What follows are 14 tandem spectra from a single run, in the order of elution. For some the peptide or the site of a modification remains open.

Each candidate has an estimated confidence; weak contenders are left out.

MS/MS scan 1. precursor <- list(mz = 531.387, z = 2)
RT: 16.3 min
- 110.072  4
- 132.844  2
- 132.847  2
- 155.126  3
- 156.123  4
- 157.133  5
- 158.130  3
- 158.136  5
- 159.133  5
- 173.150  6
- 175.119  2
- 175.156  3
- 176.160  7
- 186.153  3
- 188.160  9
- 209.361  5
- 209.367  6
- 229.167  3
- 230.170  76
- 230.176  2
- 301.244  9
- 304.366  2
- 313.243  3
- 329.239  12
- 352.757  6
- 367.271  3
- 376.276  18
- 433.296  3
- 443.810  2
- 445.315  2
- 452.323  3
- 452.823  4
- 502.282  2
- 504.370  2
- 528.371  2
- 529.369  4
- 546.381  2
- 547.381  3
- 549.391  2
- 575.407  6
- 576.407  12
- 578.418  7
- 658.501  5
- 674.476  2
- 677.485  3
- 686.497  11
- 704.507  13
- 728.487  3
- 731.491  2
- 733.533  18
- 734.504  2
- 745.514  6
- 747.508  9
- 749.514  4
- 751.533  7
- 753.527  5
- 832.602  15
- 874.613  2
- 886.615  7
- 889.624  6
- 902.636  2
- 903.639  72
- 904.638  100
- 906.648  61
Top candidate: unknown
Measured neutral mass: 1060.759 Da

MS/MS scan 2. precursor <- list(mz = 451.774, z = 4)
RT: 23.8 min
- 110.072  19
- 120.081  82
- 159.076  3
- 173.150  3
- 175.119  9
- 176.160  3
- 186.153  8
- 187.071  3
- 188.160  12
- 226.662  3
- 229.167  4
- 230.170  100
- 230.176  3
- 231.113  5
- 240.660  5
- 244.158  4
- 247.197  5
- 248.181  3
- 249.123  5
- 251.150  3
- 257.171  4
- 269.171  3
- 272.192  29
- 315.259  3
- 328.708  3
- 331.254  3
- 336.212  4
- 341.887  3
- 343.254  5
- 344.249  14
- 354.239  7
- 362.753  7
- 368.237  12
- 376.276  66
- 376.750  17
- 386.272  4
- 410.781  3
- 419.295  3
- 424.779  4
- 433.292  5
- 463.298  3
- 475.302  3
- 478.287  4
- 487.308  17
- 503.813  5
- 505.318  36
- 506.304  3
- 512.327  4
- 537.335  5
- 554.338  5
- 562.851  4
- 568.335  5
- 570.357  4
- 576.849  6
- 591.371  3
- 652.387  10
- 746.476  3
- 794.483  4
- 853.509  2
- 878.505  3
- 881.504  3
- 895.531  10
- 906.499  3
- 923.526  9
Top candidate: unassigned
Measured neutral mass: 1803.067 Da

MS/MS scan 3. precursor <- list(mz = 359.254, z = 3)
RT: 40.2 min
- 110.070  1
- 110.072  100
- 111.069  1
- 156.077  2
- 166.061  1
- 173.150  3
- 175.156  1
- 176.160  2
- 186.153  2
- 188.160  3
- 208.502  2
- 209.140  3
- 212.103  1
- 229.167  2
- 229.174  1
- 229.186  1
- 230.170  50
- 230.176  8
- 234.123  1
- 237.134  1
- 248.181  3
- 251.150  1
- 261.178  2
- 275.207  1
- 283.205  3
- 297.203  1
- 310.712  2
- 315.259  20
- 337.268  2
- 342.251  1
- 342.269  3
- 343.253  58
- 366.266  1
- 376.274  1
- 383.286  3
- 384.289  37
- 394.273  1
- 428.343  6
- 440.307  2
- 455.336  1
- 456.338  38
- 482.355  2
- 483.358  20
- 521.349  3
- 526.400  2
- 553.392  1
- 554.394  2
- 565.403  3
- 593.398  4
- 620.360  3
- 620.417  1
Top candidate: no confident match
Measured neutral mass: 1074.740 Da

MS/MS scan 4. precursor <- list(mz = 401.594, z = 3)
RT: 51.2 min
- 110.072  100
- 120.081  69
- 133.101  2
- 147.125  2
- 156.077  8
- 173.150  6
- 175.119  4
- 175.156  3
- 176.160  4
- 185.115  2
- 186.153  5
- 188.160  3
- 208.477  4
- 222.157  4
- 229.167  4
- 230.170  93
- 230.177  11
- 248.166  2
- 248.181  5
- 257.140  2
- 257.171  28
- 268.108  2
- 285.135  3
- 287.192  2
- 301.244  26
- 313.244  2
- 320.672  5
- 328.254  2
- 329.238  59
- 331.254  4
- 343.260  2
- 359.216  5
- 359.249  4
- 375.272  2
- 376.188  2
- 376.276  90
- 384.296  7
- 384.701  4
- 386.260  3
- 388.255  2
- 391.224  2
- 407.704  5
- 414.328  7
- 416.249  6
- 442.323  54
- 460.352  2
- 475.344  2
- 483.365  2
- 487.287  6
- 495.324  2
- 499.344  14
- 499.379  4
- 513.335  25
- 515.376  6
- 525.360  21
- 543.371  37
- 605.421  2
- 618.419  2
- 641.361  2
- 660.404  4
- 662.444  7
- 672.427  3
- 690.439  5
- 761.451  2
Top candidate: no reliable match
Measured neutral mass: 1201.760 Da

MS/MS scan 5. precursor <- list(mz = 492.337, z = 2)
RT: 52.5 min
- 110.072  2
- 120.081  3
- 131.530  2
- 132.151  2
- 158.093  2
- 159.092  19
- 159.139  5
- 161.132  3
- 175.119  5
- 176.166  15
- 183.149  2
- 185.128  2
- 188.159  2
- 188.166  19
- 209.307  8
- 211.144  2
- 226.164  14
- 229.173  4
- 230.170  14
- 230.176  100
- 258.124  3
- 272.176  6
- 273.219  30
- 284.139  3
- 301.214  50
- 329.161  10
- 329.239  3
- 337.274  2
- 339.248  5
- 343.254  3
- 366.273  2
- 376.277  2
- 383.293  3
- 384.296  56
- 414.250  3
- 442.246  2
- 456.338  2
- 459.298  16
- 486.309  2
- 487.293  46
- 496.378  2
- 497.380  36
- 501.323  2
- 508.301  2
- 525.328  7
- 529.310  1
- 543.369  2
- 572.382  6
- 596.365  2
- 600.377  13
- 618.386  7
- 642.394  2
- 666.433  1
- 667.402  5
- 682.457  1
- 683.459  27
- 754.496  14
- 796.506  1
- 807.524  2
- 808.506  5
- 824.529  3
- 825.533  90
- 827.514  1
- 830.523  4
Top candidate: unassigned
Measured neutral mass: 982.659 Da

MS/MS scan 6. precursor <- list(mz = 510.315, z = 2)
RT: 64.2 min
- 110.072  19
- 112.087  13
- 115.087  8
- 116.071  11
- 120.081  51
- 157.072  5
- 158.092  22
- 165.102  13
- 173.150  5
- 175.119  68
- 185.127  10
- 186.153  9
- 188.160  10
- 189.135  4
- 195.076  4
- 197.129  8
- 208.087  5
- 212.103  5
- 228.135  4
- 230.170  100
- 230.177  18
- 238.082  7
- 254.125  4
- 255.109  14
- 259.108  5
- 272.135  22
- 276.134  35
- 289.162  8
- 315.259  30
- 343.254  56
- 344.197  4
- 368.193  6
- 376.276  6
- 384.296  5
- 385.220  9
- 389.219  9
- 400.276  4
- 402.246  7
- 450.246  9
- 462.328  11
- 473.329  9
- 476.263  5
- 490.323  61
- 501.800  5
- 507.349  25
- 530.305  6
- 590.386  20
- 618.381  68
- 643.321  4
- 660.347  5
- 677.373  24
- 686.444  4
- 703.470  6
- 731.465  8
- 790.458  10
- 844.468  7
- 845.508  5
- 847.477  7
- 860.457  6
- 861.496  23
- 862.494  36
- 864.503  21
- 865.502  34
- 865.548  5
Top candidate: no reliable match
Measured neutral mass: 1018.615 Da

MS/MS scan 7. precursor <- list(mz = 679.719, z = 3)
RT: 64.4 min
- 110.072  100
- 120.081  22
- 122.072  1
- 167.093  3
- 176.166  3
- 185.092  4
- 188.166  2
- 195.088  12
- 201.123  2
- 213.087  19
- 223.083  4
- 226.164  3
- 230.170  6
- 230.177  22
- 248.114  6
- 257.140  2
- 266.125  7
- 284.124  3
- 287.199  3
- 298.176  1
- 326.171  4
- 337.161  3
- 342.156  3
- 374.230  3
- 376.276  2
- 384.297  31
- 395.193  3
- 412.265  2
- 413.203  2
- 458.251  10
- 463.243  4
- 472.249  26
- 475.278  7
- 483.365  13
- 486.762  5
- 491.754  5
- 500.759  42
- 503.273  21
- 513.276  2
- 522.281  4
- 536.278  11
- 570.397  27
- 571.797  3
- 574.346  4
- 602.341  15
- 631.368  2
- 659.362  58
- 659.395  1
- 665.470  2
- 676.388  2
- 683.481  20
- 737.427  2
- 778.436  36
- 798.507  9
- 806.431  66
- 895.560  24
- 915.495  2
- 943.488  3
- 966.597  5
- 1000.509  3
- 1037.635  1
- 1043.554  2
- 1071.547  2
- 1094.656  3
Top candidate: unassigned
Measured neutral mass: 2036.135 Da

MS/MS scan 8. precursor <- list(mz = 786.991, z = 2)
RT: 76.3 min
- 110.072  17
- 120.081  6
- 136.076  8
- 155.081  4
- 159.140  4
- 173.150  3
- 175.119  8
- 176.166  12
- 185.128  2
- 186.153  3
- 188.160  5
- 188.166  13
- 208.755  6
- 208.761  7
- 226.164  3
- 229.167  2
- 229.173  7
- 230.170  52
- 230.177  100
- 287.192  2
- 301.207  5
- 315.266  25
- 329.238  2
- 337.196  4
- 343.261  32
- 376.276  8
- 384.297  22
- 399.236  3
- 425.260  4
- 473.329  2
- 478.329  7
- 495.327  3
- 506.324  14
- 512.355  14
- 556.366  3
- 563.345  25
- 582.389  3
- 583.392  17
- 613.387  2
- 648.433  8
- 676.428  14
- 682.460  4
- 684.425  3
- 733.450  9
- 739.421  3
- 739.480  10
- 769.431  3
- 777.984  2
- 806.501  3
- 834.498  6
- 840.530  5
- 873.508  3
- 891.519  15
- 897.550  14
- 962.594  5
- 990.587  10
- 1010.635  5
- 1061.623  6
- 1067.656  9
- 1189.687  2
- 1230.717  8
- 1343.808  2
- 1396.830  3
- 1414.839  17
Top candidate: unidentified
Measured neutral mass: 1571.967 Da

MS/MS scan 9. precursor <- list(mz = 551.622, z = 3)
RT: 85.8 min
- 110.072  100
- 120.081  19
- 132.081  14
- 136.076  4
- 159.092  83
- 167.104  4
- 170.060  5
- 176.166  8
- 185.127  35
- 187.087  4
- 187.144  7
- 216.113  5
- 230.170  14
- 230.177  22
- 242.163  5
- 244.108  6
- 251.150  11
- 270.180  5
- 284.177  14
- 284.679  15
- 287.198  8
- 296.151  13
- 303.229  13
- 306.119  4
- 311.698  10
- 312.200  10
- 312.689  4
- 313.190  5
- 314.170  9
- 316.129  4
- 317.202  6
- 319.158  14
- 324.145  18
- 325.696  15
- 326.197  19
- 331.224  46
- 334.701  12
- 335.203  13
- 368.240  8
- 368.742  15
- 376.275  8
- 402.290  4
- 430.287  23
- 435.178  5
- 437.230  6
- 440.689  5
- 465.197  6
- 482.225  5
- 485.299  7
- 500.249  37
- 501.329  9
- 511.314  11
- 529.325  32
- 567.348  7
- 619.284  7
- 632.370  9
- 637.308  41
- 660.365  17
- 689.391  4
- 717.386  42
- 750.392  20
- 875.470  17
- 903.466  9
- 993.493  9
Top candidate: no reliable match
Measured neutral mass: 1651.844 Da

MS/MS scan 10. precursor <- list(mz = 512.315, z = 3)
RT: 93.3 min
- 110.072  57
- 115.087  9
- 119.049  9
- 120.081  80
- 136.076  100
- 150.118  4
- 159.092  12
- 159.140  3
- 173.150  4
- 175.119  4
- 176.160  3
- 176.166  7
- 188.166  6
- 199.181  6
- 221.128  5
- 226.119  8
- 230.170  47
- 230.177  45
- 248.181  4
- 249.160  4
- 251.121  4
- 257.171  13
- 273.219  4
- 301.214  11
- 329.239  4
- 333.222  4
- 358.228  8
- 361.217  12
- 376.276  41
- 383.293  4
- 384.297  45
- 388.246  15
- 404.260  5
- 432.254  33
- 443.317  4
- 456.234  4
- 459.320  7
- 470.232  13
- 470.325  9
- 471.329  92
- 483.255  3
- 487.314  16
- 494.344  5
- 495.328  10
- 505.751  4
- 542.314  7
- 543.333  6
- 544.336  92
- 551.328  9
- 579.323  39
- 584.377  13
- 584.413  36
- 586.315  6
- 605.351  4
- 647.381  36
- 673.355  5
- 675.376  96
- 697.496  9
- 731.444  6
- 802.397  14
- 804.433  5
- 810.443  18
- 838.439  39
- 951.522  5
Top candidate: unknown
Measured neutral mass: 1533.923 Da

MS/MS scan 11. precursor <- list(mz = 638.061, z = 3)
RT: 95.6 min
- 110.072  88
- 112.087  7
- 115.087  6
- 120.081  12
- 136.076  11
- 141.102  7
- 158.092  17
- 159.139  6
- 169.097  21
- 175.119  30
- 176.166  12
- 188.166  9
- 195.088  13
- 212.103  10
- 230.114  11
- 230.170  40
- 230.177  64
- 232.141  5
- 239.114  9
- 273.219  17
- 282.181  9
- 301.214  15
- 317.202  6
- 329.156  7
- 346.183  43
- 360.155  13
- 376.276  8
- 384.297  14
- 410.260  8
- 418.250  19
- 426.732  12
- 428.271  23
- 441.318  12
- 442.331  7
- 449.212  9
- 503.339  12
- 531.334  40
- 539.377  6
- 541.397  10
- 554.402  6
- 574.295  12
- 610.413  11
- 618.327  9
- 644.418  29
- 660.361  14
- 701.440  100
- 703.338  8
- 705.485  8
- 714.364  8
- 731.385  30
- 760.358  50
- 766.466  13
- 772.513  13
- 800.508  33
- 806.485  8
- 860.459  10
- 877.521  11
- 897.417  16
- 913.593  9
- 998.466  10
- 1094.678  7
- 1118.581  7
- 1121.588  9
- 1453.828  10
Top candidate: none found
Measured neutral mass: 1911.161 Da

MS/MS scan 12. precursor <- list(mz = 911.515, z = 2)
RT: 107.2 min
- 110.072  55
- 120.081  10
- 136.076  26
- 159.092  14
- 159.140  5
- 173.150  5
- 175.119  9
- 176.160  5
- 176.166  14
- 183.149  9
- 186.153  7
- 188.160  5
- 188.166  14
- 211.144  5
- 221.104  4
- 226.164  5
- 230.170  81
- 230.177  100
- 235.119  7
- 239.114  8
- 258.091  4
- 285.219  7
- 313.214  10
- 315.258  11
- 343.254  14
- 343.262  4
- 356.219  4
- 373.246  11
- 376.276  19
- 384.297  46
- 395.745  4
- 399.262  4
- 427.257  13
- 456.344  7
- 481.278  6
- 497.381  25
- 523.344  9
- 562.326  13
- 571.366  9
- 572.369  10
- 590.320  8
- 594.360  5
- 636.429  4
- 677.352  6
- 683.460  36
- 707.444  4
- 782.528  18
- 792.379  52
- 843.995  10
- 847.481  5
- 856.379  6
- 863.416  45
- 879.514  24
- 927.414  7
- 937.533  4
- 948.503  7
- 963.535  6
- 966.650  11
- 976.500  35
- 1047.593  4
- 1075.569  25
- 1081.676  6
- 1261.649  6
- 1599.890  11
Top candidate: no reliable match
Measured neutral mass: 1821.015 Da

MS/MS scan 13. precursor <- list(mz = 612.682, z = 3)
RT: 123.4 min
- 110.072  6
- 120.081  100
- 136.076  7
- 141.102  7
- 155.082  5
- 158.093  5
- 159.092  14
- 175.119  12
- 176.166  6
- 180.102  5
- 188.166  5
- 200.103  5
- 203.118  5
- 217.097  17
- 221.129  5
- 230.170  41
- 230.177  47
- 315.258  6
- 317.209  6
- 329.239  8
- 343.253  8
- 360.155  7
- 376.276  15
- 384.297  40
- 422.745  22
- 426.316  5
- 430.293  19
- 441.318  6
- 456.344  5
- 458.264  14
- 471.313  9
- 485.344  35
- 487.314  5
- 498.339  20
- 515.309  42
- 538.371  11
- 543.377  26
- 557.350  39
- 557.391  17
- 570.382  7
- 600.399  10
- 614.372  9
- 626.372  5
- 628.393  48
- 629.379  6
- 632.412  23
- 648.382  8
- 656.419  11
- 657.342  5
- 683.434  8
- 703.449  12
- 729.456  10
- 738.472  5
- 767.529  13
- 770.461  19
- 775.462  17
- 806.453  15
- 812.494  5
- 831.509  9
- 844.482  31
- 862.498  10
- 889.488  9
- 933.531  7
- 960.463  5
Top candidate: unassigned
Measured neutral mass: 1835.024 Da

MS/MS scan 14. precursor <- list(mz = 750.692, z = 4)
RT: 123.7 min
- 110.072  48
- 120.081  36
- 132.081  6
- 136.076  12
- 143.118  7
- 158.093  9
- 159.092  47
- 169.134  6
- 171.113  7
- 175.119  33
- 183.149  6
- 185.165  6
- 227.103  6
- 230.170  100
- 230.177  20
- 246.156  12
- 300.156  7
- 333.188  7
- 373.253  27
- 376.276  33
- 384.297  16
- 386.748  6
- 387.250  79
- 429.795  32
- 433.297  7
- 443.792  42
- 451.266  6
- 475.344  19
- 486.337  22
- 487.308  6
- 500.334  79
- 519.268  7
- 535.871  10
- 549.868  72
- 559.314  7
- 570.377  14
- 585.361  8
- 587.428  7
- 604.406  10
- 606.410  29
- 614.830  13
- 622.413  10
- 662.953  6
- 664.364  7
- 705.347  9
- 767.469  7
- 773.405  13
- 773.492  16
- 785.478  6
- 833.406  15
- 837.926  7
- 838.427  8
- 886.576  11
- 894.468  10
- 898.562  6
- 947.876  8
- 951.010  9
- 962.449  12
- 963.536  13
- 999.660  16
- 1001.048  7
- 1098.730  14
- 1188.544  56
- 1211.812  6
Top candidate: unidentified
Measured neutral mass: 2998.739 Da

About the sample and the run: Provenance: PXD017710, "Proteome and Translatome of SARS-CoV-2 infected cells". organism=Homo sapiens. Sample conditions: run type: fraction series; material: cells; fraction: 7. Peptides were generated by digestion with trypsin. Fragmentation was carried out by HCD, with Q Exactive HF as the instrument.